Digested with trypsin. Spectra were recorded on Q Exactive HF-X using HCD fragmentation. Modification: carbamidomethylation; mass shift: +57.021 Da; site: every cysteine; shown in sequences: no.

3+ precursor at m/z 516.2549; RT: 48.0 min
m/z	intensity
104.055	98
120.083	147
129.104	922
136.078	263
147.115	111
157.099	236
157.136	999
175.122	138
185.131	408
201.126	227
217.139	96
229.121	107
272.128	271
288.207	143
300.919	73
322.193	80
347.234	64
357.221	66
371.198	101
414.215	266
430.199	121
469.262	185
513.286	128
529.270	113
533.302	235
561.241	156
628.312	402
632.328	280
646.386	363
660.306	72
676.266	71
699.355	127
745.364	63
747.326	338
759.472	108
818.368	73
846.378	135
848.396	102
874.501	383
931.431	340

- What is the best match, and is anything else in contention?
  RAGEVDATDYFFR (confidence 0.99)

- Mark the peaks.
  b(6) at 628.312 | y(4) at 632.328 | b(4) at 414.215 | imm. Y at 136.078 | y(3) at 469.262 | imm. F at 120.083 | y(1) at 175.122 | b(5) at 513.286 | b(7) at 699.355 | y(2) at 322.193 | y(11)^2 at 660.306
Probable co-eluting peptide: GVDILADTVK [z=2] - y(1) at 147.115 | b(2) at 157.099 | b(3) at 272.128 | y(3) at 347.234 | y(5) at 533.302 | y(6) at 646.386 | y(7) at 759.472 | y(8) at 874.501